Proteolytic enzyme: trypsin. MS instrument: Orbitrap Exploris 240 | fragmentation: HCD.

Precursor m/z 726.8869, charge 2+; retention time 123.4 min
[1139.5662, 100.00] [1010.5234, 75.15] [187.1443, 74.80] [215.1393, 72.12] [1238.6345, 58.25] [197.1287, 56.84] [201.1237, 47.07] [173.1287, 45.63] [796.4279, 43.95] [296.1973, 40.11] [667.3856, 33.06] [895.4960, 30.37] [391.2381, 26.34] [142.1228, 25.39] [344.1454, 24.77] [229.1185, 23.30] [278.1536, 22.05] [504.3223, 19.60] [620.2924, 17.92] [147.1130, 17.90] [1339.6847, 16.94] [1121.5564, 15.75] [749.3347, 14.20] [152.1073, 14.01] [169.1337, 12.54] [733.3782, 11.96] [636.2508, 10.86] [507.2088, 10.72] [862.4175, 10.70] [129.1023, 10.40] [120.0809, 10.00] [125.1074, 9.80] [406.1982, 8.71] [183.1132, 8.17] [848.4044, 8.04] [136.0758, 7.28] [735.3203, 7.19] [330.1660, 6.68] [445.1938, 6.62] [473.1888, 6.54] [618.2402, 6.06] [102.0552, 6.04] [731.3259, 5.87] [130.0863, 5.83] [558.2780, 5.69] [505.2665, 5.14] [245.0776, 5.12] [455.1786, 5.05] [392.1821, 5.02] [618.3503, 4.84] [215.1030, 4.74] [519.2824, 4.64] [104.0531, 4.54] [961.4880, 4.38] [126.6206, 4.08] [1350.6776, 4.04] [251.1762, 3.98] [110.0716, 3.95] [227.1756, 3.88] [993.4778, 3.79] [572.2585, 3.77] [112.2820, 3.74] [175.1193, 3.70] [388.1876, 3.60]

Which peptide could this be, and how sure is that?
LTVEDVEYLLMK
Chance of being right: 99%
Other possibilities: none found

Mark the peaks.
147.1130	y1
278.1536	y2
391.2381	y3
504.3223	y4
667.3856	y5
796.4279	y6
895.4960	y7
1010.5234	y8
1139.5662	y9
1238.6345	y10
1339.6847	y11
215.1393	b2
558.2780	b5
129.1023	y1-H2O
130.0863	y1-NH3
1121.5564	y9-H2O
197.1287	b2-H2O
296.1973	b3-H2O
187.1443	a2
173.1287	TV-CO internal
183.1132	TV-H2O internal
201.1237	TV internal
215.1030	DV internal
227.1756	LL internal
229.1185	VE internal
245.0776	ED internal
330.1660	TVE internal
344.1454	VED internal
388.1876	EYL-H2O internal
392.1821	VEY internal
406.1982	EYL internal
445.1938	TVED internal
473.1888	EDVE internal
505.2665	VEYL internal
507.2088	DVEY internal
519.2824	EYLL internal
102.0552	imm(E)
104.0531	imm(M)
136.0758	imm(Y)

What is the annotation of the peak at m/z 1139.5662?
m/z 1139.5662 is y9: the last 9 residues (EDVEYLLMK), charge 1+.

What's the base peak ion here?
The ion y9 gives the peak at m/z 1139.5662; it corresponds to the last 9 residues (EDVEYLLMK), charge 1+.

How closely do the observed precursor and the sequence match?
m/z calculated: 726.8864. Resulting error: +0.7 ppm.

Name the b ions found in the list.
b2 and b5.